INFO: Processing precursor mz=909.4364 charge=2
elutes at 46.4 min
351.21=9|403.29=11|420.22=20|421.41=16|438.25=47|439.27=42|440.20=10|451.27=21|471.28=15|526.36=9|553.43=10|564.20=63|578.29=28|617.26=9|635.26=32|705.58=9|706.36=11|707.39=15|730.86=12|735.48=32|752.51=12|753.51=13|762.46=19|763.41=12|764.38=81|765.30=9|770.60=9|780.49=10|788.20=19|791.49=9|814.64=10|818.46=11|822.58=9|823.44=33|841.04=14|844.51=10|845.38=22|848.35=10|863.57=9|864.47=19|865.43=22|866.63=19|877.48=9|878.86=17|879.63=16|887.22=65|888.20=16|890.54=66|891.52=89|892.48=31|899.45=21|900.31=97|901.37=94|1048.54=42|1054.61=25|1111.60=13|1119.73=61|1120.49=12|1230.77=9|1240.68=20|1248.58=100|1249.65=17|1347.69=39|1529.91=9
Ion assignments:
m/z 451.27: y8++
m/z 471.28: b5
m/z 553.43: b6-NH3
m/z 578.29: y5
m/z 707.39: y6
m/z 730.86: y13++
m/z 752.51: b8-H2O
m/z 753.51: b8-NH3
m/z 764.38: y7
m/z 765.30: y7 iso1
m/z 770.60: b8
m/z 788.20: y14++
m/z 822.58: b16++
m/z 823.44: y15++
m/z 899.45: b9-H2O
m/z 900.31: p-H2O++
m/z 1048.54: y9
m/z 1054.61: b10
m/z 1111.60: b11
m/z 1119.73: y10
m/z 1240.68: b12
m/z 1248.58: y11
m/z 1249.65: y11 iso1
m/z 1347.69: y12
m/z 1529.91: b15
Best match: TAANLVEAFHGESMANR
Posterior probability: 0.99
Modifications: none
Elemental formula: C76H120N24O26S
Monoisotopic mass: 1816.8526 Da
Cleavages seen: 13 of 16
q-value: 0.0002
Species: Acidithiobacillus caldus
Observed mass: 1816.858 Da
Order taken from the database: T1-A2, S13-A15

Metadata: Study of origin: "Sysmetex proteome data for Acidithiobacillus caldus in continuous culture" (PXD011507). The sample was sourced from Acidithiobacillus caldus. Reference proteome of the acidophilic sulfur-oxidising bacterium Acidithiobacillus caldus grown axenically in continuous culture, part of a biomining project studying planktonic and biofilm cells of single and mixed acidophile cultures on chalcopyrite. The sample: strain: DSM 8584; genome: GCF_000175575.2; setting: axenic continuous culture, 38 °C; medium: Mackintosh basal salt medium with 5 mM potassium tetrathionate, pH 2.0. The proteins underwent trypsin digestion. For these measurements the instrument was LTQ Orbitrap Elite and fragmentation was done by CID. Fragment m/z values are accurate only to about 0.5.